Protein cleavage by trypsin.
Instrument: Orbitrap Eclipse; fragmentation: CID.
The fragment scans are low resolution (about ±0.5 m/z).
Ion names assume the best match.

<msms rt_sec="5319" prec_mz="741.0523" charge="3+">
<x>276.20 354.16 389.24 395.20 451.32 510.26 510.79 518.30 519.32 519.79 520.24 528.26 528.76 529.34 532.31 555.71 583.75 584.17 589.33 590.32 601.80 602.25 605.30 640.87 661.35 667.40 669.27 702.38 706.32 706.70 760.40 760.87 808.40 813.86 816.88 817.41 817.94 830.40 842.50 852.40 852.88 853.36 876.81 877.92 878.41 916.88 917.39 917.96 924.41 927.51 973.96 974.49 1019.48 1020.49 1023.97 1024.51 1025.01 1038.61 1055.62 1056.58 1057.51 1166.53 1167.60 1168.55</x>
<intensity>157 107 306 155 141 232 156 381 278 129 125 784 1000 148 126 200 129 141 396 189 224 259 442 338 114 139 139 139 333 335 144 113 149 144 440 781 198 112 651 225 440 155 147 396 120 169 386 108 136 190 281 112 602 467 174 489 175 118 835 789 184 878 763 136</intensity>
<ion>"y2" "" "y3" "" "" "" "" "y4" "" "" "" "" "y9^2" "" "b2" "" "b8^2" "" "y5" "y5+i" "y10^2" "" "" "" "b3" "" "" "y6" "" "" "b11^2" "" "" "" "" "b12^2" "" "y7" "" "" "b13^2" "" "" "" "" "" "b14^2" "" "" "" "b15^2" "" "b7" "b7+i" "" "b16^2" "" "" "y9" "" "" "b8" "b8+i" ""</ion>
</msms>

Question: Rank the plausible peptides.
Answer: [TMTpro]-LNEGADDFPQQLAELTR
Posterior probability: 99%

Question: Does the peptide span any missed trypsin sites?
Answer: The peptide contains none.

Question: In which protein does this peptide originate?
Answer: Putative LuxAB-like protein (Oxygenase) (KY5_2964c, A0A291Q8M7), residues 154 to 170.

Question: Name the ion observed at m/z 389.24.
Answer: Identity of m/z 389.24: y3 - the last 3 residues (LTR), charge 1+.